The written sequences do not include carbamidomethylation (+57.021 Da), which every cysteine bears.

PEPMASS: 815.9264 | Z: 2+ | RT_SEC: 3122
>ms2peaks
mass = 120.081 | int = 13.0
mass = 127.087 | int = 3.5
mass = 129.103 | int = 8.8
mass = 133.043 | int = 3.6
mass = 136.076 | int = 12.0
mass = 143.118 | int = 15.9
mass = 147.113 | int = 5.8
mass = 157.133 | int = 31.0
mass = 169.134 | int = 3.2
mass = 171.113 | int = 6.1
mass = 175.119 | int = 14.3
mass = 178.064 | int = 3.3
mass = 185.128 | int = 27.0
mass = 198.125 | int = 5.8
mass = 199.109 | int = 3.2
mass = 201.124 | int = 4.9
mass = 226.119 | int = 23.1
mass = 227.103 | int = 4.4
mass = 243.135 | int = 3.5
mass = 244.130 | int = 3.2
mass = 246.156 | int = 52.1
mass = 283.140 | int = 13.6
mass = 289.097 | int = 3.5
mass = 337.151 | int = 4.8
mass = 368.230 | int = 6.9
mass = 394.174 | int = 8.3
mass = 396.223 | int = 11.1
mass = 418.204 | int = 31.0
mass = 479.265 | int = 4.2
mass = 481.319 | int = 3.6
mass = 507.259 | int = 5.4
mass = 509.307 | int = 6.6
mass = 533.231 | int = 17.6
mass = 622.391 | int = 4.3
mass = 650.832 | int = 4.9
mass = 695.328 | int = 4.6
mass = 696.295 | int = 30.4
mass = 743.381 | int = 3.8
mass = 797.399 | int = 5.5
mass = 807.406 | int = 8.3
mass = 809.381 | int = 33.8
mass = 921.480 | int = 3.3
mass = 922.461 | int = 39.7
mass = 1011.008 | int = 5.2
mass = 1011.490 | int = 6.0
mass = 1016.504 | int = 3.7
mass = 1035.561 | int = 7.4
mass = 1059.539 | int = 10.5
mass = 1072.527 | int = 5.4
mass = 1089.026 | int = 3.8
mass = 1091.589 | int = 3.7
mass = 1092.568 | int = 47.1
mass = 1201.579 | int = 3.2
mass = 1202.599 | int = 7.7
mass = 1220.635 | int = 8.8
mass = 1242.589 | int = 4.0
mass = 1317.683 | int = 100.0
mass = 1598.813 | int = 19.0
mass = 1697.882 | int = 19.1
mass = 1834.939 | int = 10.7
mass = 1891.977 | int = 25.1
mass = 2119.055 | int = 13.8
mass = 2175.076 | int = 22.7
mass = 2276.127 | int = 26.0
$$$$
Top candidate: ALEPQGLLLYN[Deamidated]GN[Deamidated]AR
How sure: 0.99
Modifications: deamidation on N11 and deamidation on N13; Chemical formula: C72H115N19O24; Calculated monoisotopic mass: 1629.8362 Da; Backbone bonds with an ion: 11 of 14; From protein: Agrin (AGRN, O00468)
Interpreted peaks: {"136.08": "immonium Y", "143.12": "internal-GL-CO", "157.13": "a2", "171.11": "internal-GL", "175.12": "y1", "185.13": "b2", "198.13": "internal-PQ-CO", "199.11": "internal-EP-CO", "226.12": "internal-PQ", "227.10": "internal-EP", "243.14": "internal-LE", "246.16": "y2", "283.14": "internal-PQG", "396.22": "internal-PQGL", "418.20": "y4", "509.31": "internal-PQGLL", "533.23": "y5", "622.39": "internal-PQGLLL", "650.83": "y12-NH3(2+)", "696.30": "y6", "807.41": "precursor-NH3(2+)", "809.38": "y7", "922.46": "y8", "1092.57": "y10", "1220.64": "y11", "1317.68": "y12"}

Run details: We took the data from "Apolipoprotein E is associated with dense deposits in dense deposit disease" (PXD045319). The material is from Homo sapiens. Recorded for this sample: material: laser-microdissected glomeruli (FFPE kidney biopsy). Protease for the digest: trypsin.